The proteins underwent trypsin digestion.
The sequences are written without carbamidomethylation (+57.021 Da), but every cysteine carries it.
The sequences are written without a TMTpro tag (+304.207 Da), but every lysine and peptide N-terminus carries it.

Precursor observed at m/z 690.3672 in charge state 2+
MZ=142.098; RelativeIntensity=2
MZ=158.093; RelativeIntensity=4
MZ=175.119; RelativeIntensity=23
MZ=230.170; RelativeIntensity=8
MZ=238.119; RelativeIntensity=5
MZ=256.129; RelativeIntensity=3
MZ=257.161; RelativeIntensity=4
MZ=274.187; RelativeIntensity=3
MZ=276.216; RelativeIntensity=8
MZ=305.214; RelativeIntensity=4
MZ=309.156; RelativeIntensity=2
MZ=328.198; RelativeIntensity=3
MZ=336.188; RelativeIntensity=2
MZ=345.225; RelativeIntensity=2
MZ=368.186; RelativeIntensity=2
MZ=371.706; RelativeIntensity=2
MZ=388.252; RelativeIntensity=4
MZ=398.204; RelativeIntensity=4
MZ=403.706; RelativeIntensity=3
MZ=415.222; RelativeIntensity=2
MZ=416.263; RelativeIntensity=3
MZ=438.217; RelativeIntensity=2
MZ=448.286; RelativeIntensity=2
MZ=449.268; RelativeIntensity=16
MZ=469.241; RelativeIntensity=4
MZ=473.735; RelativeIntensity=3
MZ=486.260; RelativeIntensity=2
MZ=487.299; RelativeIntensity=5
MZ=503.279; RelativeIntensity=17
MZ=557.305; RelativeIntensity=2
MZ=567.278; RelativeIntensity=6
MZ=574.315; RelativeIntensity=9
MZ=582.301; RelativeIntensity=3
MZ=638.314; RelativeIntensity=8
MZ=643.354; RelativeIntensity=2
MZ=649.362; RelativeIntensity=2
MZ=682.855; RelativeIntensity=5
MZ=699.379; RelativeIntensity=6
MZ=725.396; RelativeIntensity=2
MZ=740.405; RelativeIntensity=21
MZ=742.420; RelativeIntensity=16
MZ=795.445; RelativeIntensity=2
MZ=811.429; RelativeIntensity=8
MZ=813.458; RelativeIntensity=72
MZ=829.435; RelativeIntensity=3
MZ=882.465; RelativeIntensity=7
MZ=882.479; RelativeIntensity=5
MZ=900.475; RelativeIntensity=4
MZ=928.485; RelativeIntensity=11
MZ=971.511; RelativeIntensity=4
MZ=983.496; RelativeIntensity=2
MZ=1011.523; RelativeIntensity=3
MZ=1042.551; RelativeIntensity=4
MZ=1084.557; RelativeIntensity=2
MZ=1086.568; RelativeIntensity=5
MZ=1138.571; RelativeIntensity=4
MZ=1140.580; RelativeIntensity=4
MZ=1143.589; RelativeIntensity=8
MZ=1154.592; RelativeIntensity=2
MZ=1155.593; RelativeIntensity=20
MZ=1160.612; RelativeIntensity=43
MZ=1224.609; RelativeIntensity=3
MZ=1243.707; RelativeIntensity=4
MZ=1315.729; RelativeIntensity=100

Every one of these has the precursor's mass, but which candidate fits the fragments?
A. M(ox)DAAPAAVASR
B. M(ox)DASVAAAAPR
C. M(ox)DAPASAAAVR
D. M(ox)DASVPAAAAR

Result: C, M(ox)DAPASAAAVR. Matches among the b and y ions: 6 for A, 7 for B, 10 for C and 7 for D.

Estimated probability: 99%
Fragment ions: {"175.119": "y1 +R", "274.187": "y2 +V", "345.225": "y3 +A", "416.263": "y4 +A", "487.299": "y5 +A", "742.420": "y8 +PAS", "813.458": "y9 +A", "928.485": "y10 +D", "567.278": "b2 +M(ox)D", "638.314": "b3 +A", "158.093": "y1-17", "257.161": "y2-17", "328.198": "y3-17", "557.305": "y6-17", "725.396": "y8-17", "795.445": "y9-18", "503.279": "b2-64", "574.315": "b3-64", "829.435": "b6-64", "900.475": "b7-64", "971.511": "b8-64", "1042.551": "b9-64", "238.119": "internal-PAS-18", "256.129": "internal-PAS", "398.204": "internal-PASAA", "469.241": "internal-PASAAA", "305.214": "intact tag"}